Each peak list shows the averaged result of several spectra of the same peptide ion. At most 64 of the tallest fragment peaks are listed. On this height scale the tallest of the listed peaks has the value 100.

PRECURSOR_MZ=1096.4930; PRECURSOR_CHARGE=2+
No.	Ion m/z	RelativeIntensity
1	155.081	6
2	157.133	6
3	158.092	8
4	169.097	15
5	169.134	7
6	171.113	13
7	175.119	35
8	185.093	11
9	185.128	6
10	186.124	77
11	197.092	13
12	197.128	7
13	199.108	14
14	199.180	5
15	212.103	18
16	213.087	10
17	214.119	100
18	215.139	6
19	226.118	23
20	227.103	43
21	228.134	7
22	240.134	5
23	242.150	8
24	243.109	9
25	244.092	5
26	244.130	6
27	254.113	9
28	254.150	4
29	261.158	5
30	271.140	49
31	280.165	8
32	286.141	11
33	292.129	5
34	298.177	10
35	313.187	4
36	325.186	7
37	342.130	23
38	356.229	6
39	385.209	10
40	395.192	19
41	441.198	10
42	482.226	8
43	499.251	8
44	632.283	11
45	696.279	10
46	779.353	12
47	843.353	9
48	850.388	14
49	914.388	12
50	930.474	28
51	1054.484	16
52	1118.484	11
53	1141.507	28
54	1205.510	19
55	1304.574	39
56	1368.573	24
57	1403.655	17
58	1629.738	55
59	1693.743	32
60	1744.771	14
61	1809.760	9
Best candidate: NVGIDPEVYSGFAFGM[+15.9949]GMER
Reliability: 70%
Runners-up: NVGIDPEVYSGFAFGMGM[+15.9949]ER 30%
Protein: Phenylalanine--tRNA ligase alpha subunit (pheS, P08312)
Residues: 282-301
Peak identities (top candidate): 158.092 = y1-NH3+, 171.113 = int GI, 175.119 = y1+, 185.093 = int DP-CO, 186.124 = a2+, 197.092 = b2-NH3+, 199.108 = int PE-CO, 213.087 = int DP, 214.119 = b2+, 227.103 = int PE, 254.113 = b3-NH3+, 271.140 = b3+, 286.141 = int GID, 292.129 = int SGF, 342.130 = int DPE, 385.209 = int VGID, 441.198 = int DPEV, 482.226 = b5-NH3+, 499.251 = b5+, 632.283 = y6-CH4SO+, 696.279 = y6+, 779.353 = y7-CH4SO+, 843.353 = y7+, 850.388 = y8-CH4SO+, 914.388 = y8+, 1054.484 = y10-CH4SO+, 1118.484 = y10+, 1141.507 = y11-CH4SO+, 1205.510 = y11+, 1304.574 = y12-CH4SO+, 1368.573 = y12+, 1403.655 = y13-CH4SO+, 1629.738 = y15-CH4SO+, 1693.743 = y15+, 1744.771 = y16-CH4SO+

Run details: Source organism: Escherichia coli. The spectra were recorded with HCD fragmentation.